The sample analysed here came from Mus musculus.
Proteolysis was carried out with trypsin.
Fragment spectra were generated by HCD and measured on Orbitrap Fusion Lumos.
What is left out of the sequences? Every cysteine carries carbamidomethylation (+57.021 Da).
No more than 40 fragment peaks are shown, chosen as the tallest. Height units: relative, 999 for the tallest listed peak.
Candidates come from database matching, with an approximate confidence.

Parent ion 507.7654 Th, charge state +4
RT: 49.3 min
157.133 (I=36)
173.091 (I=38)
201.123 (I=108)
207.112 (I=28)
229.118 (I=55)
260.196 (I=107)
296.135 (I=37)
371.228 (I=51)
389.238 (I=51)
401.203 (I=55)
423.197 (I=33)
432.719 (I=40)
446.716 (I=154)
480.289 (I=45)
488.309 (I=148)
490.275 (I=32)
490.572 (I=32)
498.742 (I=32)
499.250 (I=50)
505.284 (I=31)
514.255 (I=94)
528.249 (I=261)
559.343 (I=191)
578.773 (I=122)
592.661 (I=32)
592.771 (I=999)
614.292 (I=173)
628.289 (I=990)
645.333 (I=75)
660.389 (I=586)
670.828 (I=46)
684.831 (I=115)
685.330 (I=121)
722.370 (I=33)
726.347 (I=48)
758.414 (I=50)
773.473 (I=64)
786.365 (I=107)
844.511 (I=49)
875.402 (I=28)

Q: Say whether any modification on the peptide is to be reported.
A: No.

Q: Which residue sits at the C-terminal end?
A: Lysine, i.e. K.

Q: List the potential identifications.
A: {"RRTEEGYYEAITAVELK": "99%"}

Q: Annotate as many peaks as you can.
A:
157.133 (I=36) unknown
173.091 (I=38) internal TA
201.123 (I=108) internal VE-CO
207.112 (I=28) unknown
229.118 (I=55) internal VE
260.196 (I=107) y2+
296.135 (I=37) unknown
371.228 (I=51) y3-H2O+
389.238 (I=51) y3+
401.203 (I=55) internal TAVE
423.197 (I=33) unknown
432.719 (I=40) unknown
446.716 (I=154) b7++
480.289 (I=45) unknown
488.309 (I=148) y4+
490.275 (I=32) unknown
490.572 (I=32) b12+++
498.742 (I=32) unknown
499.250 (I=50) unknown
505.284 (I=31) unknown
514.255 (I=94) b13+++
528.249 (I=261) b8++
559.343 (I=191) y5+
578.773 (I=122) unknown
592.661 (I=32) unknown
592.771 (I=999) b9++
614.292 (I=173) unknown
628.289 (I=990) b10++
645.333 (I=75) unknown
660.389 (I=586) y6+
670.828 (I=46) unknown
684.831 (I=115) b11++
685.330 (I=121) b11++ 13C
722.370 (I=33) unknown
726.347 (I=48) b12-H2O++
758.414 (I=50) unknown
773.473 (I=64) y7+
786.365 (I=107) unknown
844.511 (I=49) y8+
875.402 (I=28) b7-NH3+